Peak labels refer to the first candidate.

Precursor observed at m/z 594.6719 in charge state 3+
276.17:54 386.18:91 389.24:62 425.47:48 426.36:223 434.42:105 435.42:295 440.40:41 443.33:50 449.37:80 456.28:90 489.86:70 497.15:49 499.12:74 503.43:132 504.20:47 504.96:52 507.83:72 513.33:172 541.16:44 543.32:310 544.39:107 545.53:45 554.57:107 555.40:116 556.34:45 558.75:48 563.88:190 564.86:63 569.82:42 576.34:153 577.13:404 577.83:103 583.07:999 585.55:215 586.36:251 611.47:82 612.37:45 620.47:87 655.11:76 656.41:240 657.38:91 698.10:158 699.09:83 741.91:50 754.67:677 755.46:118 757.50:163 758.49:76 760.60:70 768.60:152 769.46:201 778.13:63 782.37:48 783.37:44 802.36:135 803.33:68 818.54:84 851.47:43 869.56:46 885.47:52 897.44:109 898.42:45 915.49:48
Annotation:
- 456.28: y4
- 543.32: y5
- 656.41: y6
- 757.50: y7
- 885.47: y8
- 443.33: y8(2+)
- 507.83: y9(2+)
- 778.13: y15(2+)
- 897.44: b9
- 449.37: b9(2+)
- 513.33: b10(2+)
- 563.88: b11(2+)
- 620.47: b12(2+)
- 818.54: b16(2+)
- 434.42: y8-18(2+)
- 611.47: b12-18(2+)
- 544.39: y5 13C
- 657.38: y6 13C
- 758.49: y7 13C
- 898.42: b9 13C
ID: VKGPN[Deamidated]GTLEQTLSPLVK (90%)
Modified residues: deamidation on N5
Formula: C79H136N20O26
Theoretical neutral mass: 1780.9935 Da
Precursor mass error: +0.2 ppm
Matched intensity: 28%
Bond coverage: 8 of 16
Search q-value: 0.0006
Protein: Large ribosomal subunit protein uL6 alpha-beta domain-containing protein (CHLRE_09g415950v5, A8J503)
Protein positions: 51-67
Observed mass: 1780.994 Da

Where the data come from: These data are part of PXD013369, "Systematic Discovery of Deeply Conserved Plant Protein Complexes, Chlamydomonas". The sample was sourced from Chlamydomonas reinhardtii. The sample: run type: fraction series; strain: UTEX 2337 (cell wall-less); material: whole cells; extract: nuclear extract (CelLytic PN kit); method: size exclusion fractionation (BioSep-SEC-s4000), Orbitrap Fusion; fraction: 14. Proteins were proteolysed with trypsin. Low-resolution MS/MS; allow 0.5 m/z on fragment masses.